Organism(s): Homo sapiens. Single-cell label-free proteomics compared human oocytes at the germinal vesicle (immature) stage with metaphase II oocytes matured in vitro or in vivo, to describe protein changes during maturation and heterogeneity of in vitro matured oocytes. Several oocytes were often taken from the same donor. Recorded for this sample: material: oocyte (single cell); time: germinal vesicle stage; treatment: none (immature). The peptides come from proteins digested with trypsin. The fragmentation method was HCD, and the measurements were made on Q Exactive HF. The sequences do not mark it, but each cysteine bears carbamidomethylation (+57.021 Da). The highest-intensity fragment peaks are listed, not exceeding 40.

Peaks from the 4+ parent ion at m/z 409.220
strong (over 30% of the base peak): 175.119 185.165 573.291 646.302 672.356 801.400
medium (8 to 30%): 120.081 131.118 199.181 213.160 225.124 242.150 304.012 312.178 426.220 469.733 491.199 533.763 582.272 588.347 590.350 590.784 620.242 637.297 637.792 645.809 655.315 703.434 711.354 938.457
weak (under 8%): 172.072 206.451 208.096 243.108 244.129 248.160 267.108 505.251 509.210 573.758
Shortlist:
1. IVLQNGAHEVFNHR - 0.99
Elemental formula: C72H112N24O20 | Calculated monoisotopic mass: 1632.8485 Da | Explained intensity: 71% | Bonds covered: 11 of 13 | Taxon: Homo sapiens | Measured neutral mass: 1632.851 Da
Peak identities: 185.165 a2+, 646.302 y11-NH3++, 801.400 y6+, 672.356 y5+, 573.291 y4+, 175.119 y1+, 469.733 y7++, 590.784 y10++, 645.809 y11-H2O++, 213.160 b2+, 426.220 y3+, 938.457 y7+, 242.150 internal-LQ, 120.081 Imm-F, 312.178 y2+, 582.272 y10-NH3++, 711.354 y12++, 533.763 y9++, 172.072 internal-NG, 267.108 internal-HE, 243.108 internal-QN, 505.251 y8++